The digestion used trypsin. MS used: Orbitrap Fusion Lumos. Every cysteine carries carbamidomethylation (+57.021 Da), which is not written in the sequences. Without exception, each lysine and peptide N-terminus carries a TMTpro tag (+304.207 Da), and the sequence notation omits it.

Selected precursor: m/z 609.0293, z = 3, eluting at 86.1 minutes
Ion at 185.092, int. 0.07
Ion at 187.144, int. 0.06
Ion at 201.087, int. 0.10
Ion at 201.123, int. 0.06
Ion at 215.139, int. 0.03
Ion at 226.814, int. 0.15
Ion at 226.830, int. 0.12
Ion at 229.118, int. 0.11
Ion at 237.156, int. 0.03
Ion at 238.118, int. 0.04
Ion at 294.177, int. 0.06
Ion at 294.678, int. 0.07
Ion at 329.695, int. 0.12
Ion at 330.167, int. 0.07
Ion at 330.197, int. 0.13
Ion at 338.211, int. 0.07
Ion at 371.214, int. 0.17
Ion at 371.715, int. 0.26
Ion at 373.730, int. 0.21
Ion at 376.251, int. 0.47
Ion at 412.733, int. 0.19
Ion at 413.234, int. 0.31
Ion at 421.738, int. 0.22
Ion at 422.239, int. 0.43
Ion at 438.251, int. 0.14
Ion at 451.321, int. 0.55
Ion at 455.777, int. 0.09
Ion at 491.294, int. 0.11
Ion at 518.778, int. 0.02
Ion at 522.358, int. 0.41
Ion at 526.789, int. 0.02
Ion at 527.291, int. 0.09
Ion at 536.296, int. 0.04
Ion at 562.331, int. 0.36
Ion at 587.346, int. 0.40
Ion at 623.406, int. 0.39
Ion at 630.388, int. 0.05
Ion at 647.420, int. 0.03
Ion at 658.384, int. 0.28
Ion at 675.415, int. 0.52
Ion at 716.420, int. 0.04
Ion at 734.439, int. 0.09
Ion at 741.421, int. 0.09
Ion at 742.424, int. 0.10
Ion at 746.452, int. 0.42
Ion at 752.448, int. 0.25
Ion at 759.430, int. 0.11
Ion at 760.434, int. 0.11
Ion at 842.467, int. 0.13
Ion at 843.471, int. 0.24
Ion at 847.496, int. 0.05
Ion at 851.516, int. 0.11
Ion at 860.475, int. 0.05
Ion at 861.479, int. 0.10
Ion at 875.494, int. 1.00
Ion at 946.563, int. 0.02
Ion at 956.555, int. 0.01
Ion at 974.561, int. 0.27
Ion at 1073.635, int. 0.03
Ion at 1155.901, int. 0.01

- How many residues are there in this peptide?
  Its length is 11 residues.

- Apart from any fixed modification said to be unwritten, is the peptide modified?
  Negative.

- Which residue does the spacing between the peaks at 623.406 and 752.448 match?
  The gap amounts to 129.042; the matching residue is glutamate (E) at residue mass 129.043.

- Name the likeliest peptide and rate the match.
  {"WALAEVVETAK": "99%"}

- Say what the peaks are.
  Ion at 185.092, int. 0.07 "n/a"
Ion at 187.144, int. 0.06 "n/a"
Ion at 201.087, int. 0.10 "internal AE"
Ion at 201.123, int. 0.06 "internal EV-CO"
Ion at 215.139, int. 0.03 "n/a"
Ion at 226.814, int. 0.15 "n/a"
Ion at 226.830, int. 0.12 "n/a"
Ion at 229.118, int. 0.11 "internal EV"
Ion at 237.156, int. 0.03 "n/a"
Ion at 238.118, int. 0.04 "n/a"
Ion at 294.177, int. 0.06 "n/a"
Ion at 294.678, int. 0.07 "n/a"
Ion at 329.695, int. 0.12 "n/a"
Ion at 330.167, int. 0.07 "internal VET"
Ion at 330.197, int. 0.13 "n/a"
Ion at 338.211, int. 0.07 "n/a"
Ion at 371.214, int. 0.17 "n/a"
Ion at 371.715, int. 0.26 "n/a"
Ion at 373.730, int. 0.21 "n/a"
Ion at 376.251, int. 0.47 "n/a"
Ion at 412.733, int. 0.19 "n/a"
Ion at 413.234, int. 0.31 "n/a"
Ion at 421.738, int. 0.22 "n/a"
Ion at 422.239, int. 0.43 "n/a"
Ion at 438.251, int. 0.14 "n/a"
Ion at 451.321, int. 0.55 "y1"
Ion at 455.777, int. 0.09 "n/a"
Ion at 491.294, int. 0.11 "b1"
Ion at 518.778, int. 0.02 "n/a"
Ion at 522.358, int. 0.41 "y2"
Ion at 526.789, int. 0.02 "n/a"
Ion at 527.291, int. 0.09 "n/a"
Ion at 536.296, int. 0.04 "n/a"
Ion at 562.331, int. 0.36 "b2"
Ion at 587.346, int. 0.40 "n/a"
Ion at 623.406, int. 0.39 "y3"
Ion at 630.388, int. 0.05 "n/a"
Ion at 647.420, int. 0.03 "a3"
Ion at 658.384, int. 0.28 "n/a"
Ion at 675.415, int. 0.52 "b3"
Ion at 716.420, int. 0.04 "n/a"
Ion at 734.439, int. 0.09 "y4-H2O"
Ion at 741.421, int. 0.09 "n/a"
Ion at 742.424, int. 0.10 "n/a"
Ion at 746.452, int. 0.42 "b4"
Ion at 752.448, int. 0.25 "y4"
Ion at 759.430, int. 0.11 "n/a"
Ion at 760.434, int. 0.11 "n/a"
Ion at 842.467, int. 0.13 "n/a"
Ion at 843.471, int. 0.24 "n/a"
Ion at 847.496, int. 0.05 "a5"
Ion at 851.516, int. 0.11 "y5"
Ion at 860.475, int. 0.05 "n/a"
Ion at 861.479, int. 0.10 "n/a"
Ion at 875.494, int. 1.00 "b5"
Ion at 946.563, int. 0.02 "a6"
Ion at 956.555, int. 0.01 "b6-H2O"
Ion at 974.561, int. 0.27 "b6"
Ion at 1073.635, int. 0.03 "b7"
Ion at 1155.901, int. 0.01 "n/a"

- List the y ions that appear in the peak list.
  y1, y2, y3, y4 and y5.

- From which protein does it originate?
  Small ribosomal subunit protein uS17 (rpsQ, Q6MJ23), residues 78 to 88.

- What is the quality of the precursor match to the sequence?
  m/z calculated: 609.0287. Resulting error: +1.0 ppm.

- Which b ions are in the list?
  b1, b2, b3, b4, b5, b6 and b7.